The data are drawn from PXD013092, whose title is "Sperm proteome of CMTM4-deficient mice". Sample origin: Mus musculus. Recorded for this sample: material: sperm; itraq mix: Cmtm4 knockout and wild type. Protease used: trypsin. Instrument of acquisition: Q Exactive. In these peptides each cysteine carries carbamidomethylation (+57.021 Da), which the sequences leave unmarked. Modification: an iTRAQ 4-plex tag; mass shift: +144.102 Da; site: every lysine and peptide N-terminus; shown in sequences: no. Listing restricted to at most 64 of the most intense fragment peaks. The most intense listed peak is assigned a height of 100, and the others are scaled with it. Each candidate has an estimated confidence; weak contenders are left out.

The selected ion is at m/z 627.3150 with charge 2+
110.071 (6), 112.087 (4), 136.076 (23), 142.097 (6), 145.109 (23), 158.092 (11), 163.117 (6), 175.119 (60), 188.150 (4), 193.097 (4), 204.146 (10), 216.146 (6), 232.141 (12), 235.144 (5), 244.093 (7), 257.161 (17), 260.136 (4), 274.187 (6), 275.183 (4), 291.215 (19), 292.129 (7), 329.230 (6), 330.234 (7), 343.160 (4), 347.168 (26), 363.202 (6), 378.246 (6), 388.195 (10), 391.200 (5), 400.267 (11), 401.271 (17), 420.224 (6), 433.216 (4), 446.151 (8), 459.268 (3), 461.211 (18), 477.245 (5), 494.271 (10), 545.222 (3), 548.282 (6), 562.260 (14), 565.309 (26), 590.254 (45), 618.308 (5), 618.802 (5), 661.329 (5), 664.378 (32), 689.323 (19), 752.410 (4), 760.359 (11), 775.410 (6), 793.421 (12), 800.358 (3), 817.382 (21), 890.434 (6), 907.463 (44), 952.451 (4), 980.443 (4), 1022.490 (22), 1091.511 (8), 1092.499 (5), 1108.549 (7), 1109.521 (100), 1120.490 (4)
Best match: SDNEVAGYVR
Confidence: secure
Formula: C50[13C]3H84N15[15N]O19
Monoisotopic mass: 1252.6170 Da
Mass error: -1.2 ppm
Bond coverage: 9 of 9
Protein match: Probable serine carboxypeptidase CPVL (Cpvl, Q9D3S9)
Location: 426-435
Order not shown by the fragments: none
Assignments: 175.119: y1; 274.187: y2; 494.271: y4; 565.309: y5; 664.378: y6; 793.421: y7; 907.463: y8; 1022.490: y9; 232.141: b1; 347.168: b2; 461.211: b3; 590.254: b4; 689.323: b5; 760.359: b6; 817.382: b7; 980.443: b8; 158.092: y1-NH3; 257.161: y2-NH3; 420.224: y3-NH3; 477.245: y4-NH3; 548.282: y5-NH3; 775.410: y7-H2O; 890.434: y8-NH3; 800.358: b7-NH3; 204.146: a1; 433.216: a3; 562.260: a4; 661.329: a5; 952.451: a8; 618.308: precursor-H2O^2+; 618.802: precursor-NH3^2+; 244.093: int. NE; 292.129: int. AGY; 343.160: int. NEV; 391.200: int. VAGY; 112.087: imm R-NH3; 136.076: imm Y; 145.109: intact tag